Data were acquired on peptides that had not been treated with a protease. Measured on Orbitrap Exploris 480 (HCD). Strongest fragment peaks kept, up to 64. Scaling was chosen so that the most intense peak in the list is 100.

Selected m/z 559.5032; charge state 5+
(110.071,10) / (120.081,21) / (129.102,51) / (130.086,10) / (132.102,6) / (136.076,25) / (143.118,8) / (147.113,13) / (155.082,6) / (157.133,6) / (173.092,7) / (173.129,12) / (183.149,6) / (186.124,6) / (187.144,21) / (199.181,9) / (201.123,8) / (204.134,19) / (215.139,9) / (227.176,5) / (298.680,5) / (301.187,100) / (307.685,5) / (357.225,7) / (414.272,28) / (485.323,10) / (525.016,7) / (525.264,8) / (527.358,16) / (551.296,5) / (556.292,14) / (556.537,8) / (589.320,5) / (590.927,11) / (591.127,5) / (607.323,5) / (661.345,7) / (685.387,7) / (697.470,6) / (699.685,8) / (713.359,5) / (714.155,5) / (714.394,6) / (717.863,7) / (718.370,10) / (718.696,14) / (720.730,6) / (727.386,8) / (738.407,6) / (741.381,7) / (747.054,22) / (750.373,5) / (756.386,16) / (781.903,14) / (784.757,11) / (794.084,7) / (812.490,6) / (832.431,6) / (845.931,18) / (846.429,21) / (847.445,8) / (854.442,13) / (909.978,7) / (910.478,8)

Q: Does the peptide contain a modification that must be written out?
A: Modifications to report: none.

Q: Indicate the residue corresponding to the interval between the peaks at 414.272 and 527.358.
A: Here the gap is 113.086, a match for leucine or isoleucine (L/I) with its residue mass of 113.084.

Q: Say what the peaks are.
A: 301.19 [y3], 129.10 [y1-H2O], 414.27 [y4], 136.08 [imm(Y)], 120.08 [imm(F)], 846.43 [b13(2+) 13C], 204.13 [y2], 845.93 [b13(2+)], 527.36 [y5], 756.39 [b18(3+)], 718.70 [b17(3+)], 781.90 [b12(2+)], 147.11 [y1], 173.13 [int IS-CO], 485.32 [b4], 130.09 [y1-NH3], 718.37 [b11(2+) 13C], 199.18 [int II-CO], 910.48 [b14(2+) 13C], 699.69 [b16(3+)], 727.39 [y18(3+)], 201.12 [int IS], 717.86 [b11(2+)], 661.35 [b15(3+)], 794.08 [b19(3+)], 357.23 [b3], 909.98 [b14(2+)], 812.49 [y8], 155.08 [int PG], 697.47 [y7], 186.12 [y2-H2O], 298.68 [b5-H2O(2+)], 307.69 [b5(2+)], 551.30 [b9(2+)], 227.18 [int II]

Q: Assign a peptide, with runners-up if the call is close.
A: RISKEEAMRWFQQKYDGIILPGK 0.99

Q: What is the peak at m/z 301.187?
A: At m/z 301.187: y3, corresponding to the last 3 residues (PGK), charge 1+.

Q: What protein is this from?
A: Large ribosomal subunit protein uL5 (RPL11, P62913, Homo sapiens), residues 156 to 178.

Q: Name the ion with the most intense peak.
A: m/z 301.187 is due to y3, that is, the last 3 residues (PGK), charge 1+.